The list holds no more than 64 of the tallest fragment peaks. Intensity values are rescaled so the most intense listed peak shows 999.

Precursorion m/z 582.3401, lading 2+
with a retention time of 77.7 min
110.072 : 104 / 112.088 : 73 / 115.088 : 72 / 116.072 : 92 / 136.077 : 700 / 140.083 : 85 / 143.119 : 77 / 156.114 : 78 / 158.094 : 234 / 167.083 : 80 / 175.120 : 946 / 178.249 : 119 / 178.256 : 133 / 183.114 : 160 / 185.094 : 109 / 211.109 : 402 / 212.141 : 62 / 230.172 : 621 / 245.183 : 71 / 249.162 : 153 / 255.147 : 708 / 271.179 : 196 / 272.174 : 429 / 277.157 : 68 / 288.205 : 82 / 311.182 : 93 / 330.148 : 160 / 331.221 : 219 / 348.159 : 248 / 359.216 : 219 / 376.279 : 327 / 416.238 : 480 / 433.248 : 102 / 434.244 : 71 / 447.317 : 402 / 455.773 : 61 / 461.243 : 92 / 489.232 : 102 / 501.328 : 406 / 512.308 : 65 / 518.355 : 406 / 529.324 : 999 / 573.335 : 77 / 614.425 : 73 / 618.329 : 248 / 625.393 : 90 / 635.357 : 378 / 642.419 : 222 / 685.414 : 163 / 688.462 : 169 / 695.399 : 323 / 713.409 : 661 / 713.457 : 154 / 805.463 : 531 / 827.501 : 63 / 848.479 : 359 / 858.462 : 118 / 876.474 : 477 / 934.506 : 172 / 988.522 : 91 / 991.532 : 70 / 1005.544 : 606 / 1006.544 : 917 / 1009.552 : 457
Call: [TMT6plex]-EGLPSYIR [high, 99%]
Formula: C50[13C]4H87N12[15N]O15 | Calculated mass: 1162.6549 Da | Error: +9.2 ppm | Explained intensity: 57% | Bonds covered: 6 of 7 | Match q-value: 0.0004 | Protein match: Uncharacterized protein (Dhaf_0992, B8FYG5) | Measured neutral mass: 1162.666 Da
Interpreted peaks:
y1: 175.120
y2: 288.205
y5: 635.357
y7: 805.463
b1: 359.216
b2: 416.238
b3: 529.324
b5: 713.409
b6: 876.474
y1-NH3: 158.094
y2-NH3: 271.179
y3-NH3: 434.244
y5-NH3: 618.329
b5-H2O: 695.399
b6-H2O: 858.462
a1: 331.221
a3: 501.328
a5: 685.414
a6: 848.479
p-H2O++: 573.335
internal-PS-H2O: 167.083
internal-PS: 185.094
internal-YI-CO: 249.162
internal-YI: 277.157
internal-PSY-H2O: 330.148
internal-PSY: 348.159
internal-LPSY: 461.243
Imm-R-NH3: 112.088
Imm-Y: 136.077
whole tag: 230.172

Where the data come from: The sample was prepared from Desulfitobacterium hafniense DCB-2. The sample: strain: DCB-2; material: cells; extract: OFF-Gel peptide fraction; fraction: 04. Proteins were cut into peptides with trypsin. Fragmentation by HCD; spectra measured on Orbitrap Fusion Lumos.